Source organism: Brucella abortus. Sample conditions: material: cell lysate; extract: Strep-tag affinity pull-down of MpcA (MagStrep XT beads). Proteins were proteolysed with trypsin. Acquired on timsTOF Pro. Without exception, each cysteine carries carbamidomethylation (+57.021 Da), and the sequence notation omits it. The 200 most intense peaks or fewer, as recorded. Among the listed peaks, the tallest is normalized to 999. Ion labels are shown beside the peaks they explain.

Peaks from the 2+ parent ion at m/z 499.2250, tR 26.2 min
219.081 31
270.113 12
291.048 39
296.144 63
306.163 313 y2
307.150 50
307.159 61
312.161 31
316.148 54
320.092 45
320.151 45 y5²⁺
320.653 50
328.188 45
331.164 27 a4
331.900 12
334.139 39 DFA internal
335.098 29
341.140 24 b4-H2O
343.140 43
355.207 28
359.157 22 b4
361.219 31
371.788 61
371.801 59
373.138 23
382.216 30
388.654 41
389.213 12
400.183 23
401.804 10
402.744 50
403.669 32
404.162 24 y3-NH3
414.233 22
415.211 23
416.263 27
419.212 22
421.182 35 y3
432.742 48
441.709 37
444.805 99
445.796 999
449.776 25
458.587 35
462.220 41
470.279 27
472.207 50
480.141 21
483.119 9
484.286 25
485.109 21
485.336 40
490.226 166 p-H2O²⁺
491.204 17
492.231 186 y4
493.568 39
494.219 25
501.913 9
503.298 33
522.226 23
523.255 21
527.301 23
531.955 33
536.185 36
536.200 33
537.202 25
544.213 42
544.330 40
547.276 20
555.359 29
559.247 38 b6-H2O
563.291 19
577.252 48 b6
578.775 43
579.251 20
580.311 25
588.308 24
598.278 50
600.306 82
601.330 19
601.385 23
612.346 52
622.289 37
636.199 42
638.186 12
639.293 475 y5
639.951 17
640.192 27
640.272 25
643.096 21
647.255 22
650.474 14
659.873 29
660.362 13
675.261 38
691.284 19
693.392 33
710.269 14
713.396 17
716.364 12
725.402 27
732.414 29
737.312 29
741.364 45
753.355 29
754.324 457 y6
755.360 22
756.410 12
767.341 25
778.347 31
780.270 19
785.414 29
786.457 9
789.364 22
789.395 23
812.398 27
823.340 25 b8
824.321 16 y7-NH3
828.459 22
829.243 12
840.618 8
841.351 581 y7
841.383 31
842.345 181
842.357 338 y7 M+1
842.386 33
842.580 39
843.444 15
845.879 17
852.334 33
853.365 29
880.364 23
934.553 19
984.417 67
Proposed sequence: GVSDFADMR
Estimated probability: 0.99
Modified residues: none
Formula: C41H64N12O15S
Monoisotopic mass: 996.4335 Da
Precursor mass error: +2.0 ppm
Bonds covered: 7 of 8
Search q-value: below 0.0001
Source protein: Dual-specificity RNA methyltransferase RlmN (rlmN, Q57FT9)
Protein's organism: Brucella abortus
Neutral mass: 996.435 Da